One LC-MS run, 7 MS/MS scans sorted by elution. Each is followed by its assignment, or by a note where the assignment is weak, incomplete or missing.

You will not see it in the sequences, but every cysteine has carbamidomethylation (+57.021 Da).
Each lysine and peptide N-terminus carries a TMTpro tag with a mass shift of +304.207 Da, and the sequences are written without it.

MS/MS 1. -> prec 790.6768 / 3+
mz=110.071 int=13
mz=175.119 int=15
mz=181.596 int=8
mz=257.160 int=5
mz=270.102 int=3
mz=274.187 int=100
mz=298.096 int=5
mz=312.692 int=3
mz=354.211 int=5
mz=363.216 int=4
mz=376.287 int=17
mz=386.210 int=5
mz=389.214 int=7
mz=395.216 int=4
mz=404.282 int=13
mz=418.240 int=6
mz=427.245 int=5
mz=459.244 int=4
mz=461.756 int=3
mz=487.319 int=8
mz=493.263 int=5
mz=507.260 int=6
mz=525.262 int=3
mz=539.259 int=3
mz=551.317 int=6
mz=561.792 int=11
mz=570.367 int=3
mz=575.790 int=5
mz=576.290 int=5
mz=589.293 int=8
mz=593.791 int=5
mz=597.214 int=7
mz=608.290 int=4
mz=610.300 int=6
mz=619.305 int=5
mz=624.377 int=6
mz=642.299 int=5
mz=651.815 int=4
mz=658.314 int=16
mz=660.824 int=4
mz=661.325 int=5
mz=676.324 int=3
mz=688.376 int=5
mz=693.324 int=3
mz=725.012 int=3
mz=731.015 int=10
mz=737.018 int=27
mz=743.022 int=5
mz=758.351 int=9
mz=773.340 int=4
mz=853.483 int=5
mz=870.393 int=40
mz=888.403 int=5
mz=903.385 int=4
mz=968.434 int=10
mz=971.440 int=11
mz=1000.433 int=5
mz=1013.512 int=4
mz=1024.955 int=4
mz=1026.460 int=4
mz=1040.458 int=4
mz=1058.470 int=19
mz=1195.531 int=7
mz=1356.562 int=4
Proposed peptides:
* VM[Oxidation]HTQCHSTPDS[Phospho]AEDVR (medium)
* VM[Oxidation]HTQCHST[Phospho]PDSAEDVR (very low)
* VM[Oxidation]HTQCHS[Phospho]TPDSAEDVR (very low)
These differ only in where the modification sits.
From protein: Alpha-2-HS-glycoprotein (Ahsg, P29699)
Position in protein: 127-143
Organism: Mus musculus
Observed mass: 2369.009 Da
Assignments for the first candidate: 110.071 Imm-H | 175.119 y1 | 257.160 y2-NH3 | 270.102 internal CH-CO | 274.187 y2 | 298.096 internal CH | 376.287 a1 | 386.210 b4-H2O(2+) | 389.214 y3 | 395.216 b4(2+) | 404.282 b1 | 459.244 b5(2+) | 487.319 b2-CH4SO | 539.259 b6(2+) | 551.317 b2 | 589.293 y5 | 624.377 b3-CH4SO | 642.299 b8-H2O(2+) | 658.314 y6-H3PO4 | 688.376 b3 | 773.340 y7-H3PO4 | 853.483 b5-CH4SO | 870.393 y8-H3PO4 | 971.440 y9-H3PO4 | 1013.512 b6-CH4SO | 1058.470 y10-H3PO4 | 1195.531 y11-H3PO4

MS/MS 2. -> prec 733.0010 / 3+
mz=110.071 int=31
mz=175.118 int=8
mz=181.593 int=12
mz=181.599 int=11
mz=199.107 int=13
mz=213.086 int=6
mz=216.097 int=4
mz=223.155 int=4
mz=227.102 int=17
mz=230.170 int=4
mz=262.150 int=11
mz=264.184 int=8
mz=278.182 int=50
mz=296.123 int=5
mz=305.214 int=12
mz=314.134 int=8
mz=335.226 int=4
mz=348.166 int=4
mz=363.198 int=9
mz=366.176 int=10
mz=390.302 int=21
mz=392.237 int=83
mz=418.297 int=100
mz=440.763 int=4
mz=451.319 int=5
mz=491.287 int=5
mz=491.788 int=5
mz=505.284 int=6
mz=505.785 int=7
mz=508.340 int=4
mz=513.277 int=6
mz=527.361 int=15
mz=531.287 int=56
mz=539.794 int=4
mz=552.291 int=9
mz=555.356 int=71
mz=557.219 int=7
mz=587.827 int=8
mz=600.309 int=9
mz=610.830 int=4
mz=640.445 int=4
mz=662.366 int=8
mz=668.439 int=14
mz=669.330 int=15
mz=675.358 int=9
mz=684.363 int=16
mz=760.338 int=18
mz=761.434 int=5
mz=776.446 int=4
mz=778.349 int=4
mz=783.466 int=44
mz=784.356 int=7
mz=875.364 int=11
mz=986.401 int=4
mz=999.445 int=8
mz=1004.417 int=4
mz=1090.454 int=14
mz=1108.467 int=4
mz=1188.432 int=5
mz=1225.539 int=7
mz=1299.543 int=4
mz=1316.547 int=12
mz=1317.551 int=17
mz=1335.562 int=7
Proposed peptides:
* IHIDPESQDCS[Phospho]PATSR (fairly high)
Mass error: -1.4 ppm
From protein: PDZ and LIM domain protein 4 (Pdlim4, P70271)
Position in protein: 101-116
Organism: Mus musculus
Observed mass: 2195.981 Da
Order not fixed by the main ion series: S7-S11, P12-A13
Assignments: 110.071 Imm-H | 175.118 y1 | 199.107 internal PE-CO | 213.086 internal DP | 216.097 internal SQ | 227.102 internal PE | 262.150 y2 | 278.182 b2(2+) | 296.123 internal PES-H2O | 305.214 whole tag | 314.134 internal PES | 363.198 y3 | 366.176 internal HID | 390.302 a1 | 392.237 b4(2+) | 418.297 b1 | 440.763 b5(2+) | 505.284 b6(2+) | 505.785 b6(2+) 13C | 513.277 y5-H2O | 527.361 a2 | 531.287 y5 | 539.794 b7-H2O(2+) | 555.356 b2 | 557.219 internal PESQD | 600.309 y6-H3PO4 | 640.445 a3 | 668.439 b3 | 760.338 y7-H3PO4 | 783.466 b4 | 875.364 y8-H3PO4 | 1090.454 y10-H3PO4 | 1188.432 y10 | 1316.547 y12-H3PO4 | 1317.551 y12-H3PO4 13C

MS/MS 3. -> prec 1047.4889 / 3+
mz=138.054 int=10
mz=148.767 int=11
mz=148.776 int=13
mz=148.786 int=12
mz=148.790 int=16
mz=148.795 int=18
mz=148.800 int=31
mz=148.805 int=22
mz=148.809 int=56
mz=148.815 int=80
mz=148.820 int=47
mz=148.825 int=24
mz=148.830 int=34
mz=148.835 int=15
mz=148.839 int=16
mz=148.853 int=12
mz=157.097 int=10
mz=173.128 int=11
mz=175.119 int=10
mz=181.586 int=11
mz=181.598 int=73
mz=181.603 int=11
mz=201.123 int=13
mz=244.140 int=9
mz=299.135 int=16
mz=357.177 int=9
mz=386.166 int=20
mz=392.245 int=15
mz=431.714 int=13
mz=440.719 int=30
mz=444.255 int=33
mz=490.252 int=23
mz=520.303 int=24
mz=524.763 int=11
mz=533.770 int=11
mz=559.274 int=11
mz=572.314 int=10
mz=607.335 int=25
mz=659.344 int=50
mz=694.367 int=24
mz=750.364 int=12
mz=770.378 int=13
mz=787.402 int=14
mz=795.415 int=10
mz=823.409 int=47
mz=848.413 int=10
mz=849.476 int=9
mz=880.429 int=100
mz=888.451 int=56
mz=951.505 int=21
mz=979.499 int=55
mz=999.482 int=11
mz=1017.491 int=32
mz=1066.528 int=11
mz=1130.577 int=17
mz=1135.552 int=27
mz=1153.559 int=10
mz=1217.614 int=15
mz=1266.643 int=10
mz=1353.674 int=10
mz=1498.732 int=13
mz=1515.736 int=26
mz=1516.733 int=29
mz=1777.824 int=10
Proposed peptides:
* SQSSEGVSSLSSSPSNSLETQSQSLS[Phospho]R (fairly high)
* SQSSEGVSSLSSSPSNSLETQSQS[Phospho]LSR (very low)
These differ only in where the modification sits.
Mass error: -1.0 ppm
Observed mass: 3139.445 Da
Order not fixed by the main ion series: S12-S26
Assignments for the first candidate: 157.097 internal GV | 173.128 internal SL-CO | 175.119 y1 | 201.123 internal SL | 244.140 y2-H3PO4 | 299.135 internal PSN | 386.166 internal SPSN | 392.245 b1 | 444.255 y4-H3PO4 | 520.303 b2 | 572.314 y5-H3PO4 | 607.335 b3 | 659.344 y6-H3PO4 | 694.367 b4 | 787.402 y7-H3PO4 | 795.415 a5 | 823.409 b5 | 880.429 b6 | 888.451 y8-H3PO4 | 951.505 a7 | 979.499 b7 | 1017.491 y9-H3PO4 | 1066.528 b8 | 1130.577 y10-H3PO4 | 1135.552 b9-H2O | 1153.559 b9 | 1217.614 y11-H3PO4 | 1266.643 b10 | 1353.674 b11 | 1515.736 y14-H3PO4 | 1516.733 y14-H3PO4 13C

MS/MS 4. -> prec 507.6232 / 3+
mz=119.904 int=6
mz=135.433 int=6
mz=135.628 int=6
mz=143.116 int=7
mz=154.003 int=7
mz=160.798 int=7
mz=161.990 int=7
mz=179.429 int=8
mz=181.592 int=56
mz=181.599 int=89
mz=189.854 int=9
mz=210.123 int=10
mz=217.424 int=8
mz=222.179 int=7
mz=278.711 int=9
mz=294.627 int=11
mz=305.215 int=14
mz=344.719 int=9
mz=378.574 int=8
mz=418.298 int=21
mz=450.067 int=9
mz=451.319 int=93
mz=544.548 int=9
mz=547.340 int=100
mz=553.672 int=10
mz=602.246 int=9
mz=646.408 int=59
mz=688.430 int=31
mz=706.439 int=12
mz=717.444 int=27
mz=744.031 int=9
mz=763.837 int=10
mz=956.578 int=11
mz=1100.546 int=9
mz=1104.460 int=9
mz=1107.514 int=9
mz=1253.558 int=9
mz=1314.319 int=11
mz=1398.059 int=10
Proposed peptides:
* IEVASS[Phospho]VK (low)
* IEVAS[Phospho]SVK (low)
These differ only in where the modification sits.
From protein: Sarcoplasmic/endoplasmic reticulum calcium ATPase 2 (Atp2a2, O55143)
Position in protein: 604-611
Organism: Mus musculus
Observed mass: 1519.848 Da
Assignments for the first candidate: 305.215 whole tag | 418.298 b1 | 451.319 y1 | 547.340 b2 | 646.408 b3 | 706.439 y4-H3PO4 | 717.444 b4

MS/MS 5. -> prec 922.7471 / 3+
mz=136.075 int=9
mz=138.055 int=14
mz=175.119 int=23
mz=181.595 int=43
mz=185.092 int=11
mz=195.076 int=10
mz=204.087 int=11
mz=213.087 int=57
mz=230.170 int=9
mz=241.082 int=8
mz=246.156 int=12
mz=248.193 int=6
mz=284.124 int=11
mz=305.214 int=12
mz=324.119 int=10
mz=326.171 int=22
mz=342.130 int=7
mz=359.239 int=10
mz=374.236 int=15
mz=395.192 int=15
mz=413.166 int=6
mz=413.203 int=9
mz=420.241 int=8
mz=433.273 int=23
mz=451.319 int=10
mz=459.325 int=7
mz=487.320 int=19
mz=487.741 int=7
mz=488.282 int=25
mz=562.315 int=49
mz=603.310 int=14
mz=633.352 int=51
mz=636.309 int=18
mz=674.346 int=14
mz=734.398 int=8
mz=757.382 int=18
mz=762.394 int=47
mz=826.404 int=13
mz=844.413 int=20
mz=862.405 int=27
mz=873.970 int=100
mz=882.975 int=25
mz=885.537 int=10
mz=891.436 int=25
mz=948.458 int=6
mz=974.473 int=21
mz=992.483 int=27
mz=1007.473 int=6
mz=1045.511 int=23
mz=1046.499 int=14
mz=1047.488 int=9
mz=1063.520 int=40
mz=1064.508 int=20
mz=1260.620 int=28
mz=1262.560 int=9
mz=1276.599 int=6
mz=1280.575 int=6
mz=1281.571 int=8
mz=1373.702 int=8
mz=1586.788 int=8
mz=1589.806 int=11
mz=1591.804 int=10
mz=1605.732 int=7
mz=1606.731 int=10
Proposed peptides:
* QEAEETAPDLSEGYST[Phospho]ADELAR (fairly high)
* QEAEETAPDLSEGYS[Phospho]TADELAR (very low)
These differ only in where the modification sits.
Mass error: -1.7 ppm
From protein: Obscurin (Obscn, A2AAJ9)
Position in protein: 5722-5743
Organism: Mus musculus
Observed mass: 2765.219 Da
Order not fixed by the main ion series: P8-T16
Assignments for the first candidate: 136.075 Imm-Y | 175.119 y1 | 185.092 internal PD-CO | 213.087 internal PD | 246.156 y2 | 284.124 internal APD | 305.214 whole tag | 326.171 internal PDL | 359.239 y3 | 413.203 internal PDLS | 433.273 b1 | 488.282 y4 | 562.315 b2 | 603.310 y5 | 633.352 b3 | 674.346 y6 | 734.398 a4 | 757.382 y7-H3PO4 | 762.394 b4 | 844.413 y8-H3PO4 | 891.436 b5 | 974.473 b6-H2O | 992.483 b6 | 1007.473 y9-H3PO4 | 1045.511 b7-H2O | 1046.499 b7-NH3 | 1063.520 b7 | 1064.508 y10-H3PO4 | 1280.575 y12-H3PO4 | 1281.571 y12-H3PO4 13C | 1605.732 y15-H3PO4 | 1606.731 y15-H3PO4 13C

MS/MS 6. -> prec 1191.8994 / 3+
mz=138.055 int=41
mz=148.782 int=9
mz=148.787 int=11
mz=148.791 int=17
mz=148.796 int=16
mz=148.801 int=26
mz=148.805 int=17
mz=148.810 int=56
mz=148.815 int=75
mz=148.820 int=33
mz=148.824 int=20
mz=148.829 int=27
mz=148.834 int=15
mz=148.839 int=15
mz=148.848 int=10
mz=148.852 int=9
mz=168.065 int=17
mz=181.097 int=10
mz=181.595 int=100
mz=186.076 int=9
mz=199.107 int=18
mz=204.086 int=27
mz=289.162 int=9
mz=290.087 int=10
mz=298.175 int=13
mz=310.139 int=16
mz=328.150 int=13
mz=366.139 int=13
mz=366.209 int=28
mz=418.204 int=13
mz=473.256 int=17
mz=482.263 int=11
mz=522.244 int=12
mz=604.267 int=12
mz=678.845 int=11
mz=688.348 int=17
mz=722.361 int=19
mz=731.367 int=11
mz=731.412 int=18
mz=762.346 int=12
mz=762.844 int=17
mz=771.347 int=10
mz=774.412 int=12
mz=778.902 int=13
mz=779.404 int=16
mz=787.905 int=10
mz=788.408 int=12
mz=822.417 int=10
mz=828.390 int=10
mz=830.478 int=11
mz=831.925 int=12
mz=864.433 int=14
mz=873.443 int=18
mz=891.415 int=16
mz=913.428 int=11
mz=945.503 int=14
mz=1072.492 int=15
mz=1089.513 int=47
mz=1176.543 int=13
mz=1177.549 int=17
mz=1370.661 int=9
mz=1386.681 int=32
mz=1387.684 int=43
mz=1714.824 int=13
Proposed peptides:
* RSNS[Phospho]VDTGPSSSLSTPTEPLSPTSSLGEERN (low)
* RS[Phospho]NSVDTGPSSSLSTPTEPLSPTSSLGEERN (very low)
These differ only in where the modification sits.
From protein: Glycogen [starch] synthase, muscle (Gys1, Q9Z1E4)
Position in protein: 708-738
Organism: Mus musculus
Observed mass: 3572.676 Da
Assignments for the first candidate: 289.162 y2 | 298.175 internal PLS | 310.139 internal PTE-H2O | 328.150 internal PTE | 366.209 b4-H3PO4(2+) | 418.204 y3 | 473.256 b6-H3PO4(2+) | 522.244 b6(2+) | 604.267 y5 | 731.367 b12-H3PO4(2+) | 731.412 b4-H3PO4 | 771.347 b12-H2O(2+) | 787.905 b13-H3PO4(2+) | 788.408 b13-H3PO4(2+) 13C | 830.478 b5-H3PO4 | 891.415 y8 | 945.503 b6-H3PO4 | 1072.492 y10-NH3 | 1089.513 y10 | 1176.543 y11 | 1177.549 y11 13C | 1386.681 y13 | 1387.684 y13 13C

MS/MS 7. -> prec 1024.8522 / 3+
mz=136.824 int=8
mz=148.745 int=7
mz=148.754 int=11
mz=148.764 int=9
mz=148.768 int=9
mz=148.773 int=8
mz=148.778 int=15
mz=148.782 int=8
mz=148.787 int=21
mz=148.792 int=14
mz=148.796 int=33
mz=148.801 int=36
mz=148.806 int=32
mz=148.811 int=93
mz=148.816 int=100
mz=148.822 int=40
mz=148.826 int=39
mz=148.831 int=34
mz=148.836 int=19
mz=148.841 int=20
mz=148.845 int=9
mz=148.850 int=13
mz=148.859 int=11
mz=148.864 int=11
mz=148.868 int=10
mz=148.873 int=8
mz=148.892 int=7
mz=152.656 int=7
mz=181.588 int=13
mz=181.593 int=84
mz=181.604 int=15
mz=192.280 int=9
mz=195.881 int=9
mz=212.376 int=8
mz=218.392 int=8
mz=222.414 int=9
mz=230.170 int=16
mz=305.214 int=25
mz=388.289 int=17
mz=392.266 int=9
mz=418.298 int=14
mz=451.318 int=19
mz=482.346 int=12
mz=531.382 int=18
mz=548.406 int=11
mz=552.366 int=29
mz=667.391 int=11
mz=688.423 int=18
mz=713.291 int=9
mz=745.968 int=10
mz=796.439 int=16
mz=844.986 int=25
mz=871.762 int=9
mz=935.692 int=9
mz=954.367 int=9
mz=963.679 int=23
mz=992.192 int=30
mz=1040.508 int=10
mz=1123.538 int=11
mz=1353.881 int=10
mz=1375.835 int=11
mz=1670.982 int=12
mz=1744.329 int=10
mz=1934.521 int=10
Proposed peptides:
* LLKPGEEPSEYT[Phospho]DEEDTK (medium)
* LLKPGEEPSEY[Phospho]TDEEDTK (very low)
These differ only in where the modification sits.
From protein: Membrane-associated progesterone receptor component 2 (Pgrmc2, Q80UU9)
Position in protein: 194-211
Organism: Mus musculus
Observed mass: 3071.535 Da
Assignments for the first candidate: 305.214 whole tag | 418.298 b1 | 451.318 y1 | 482.346 b3(2+) | 531.382 b2 | 552.366 y2 | 667.391 y3 | 688.423 b7(2+) | 796.439 y4 | 844.986 b10(2+) | 935.692 a3 | 963.679 b3 | 992.192 p-H3PO4(3+) | 1040.508 y6 | 1123.538 y7-H3PO4 | 1375.835 b7

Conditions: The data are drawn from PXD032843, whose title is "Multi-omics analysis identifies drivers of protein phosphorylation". The biological source of the sample is Mus musculus. The study asks which genetic factors drive protein phosphorylation across genetically diverse mice. Heart, kidney and liver from one male and one female mouse of each of 58 Collaborative Cross strains were profiled for proteins, phosphopeptides and transcripts. Phosphorylation QTL were mapped and mediation analysis identified kinases and other regulators. Each run is a TMT multiplex of many mice. Urea lysis, reduction/alkylation, Lys-C/trypsin digestion, TMT16plex (heart, kidney) or TMT11plex (liver) labelling with pooled reference channel, Fe-NTA phosphopeptide enrichment; nanoLC on Orbitrap Eclipse/Lumos, SPS-MS3, FAIMS. Sample details: strain: Collaborative Cross strains (mixed in multiplex); material: heart; treatment: fasted 6 hours; extract: Fe-NTA phosphopeptide enrichment; multiplexed samples: male and female mice of 58 Collaborative Cross strains plus pooled reference. The proteins were cleaved with trypsin. Which fragmentation method? HCD.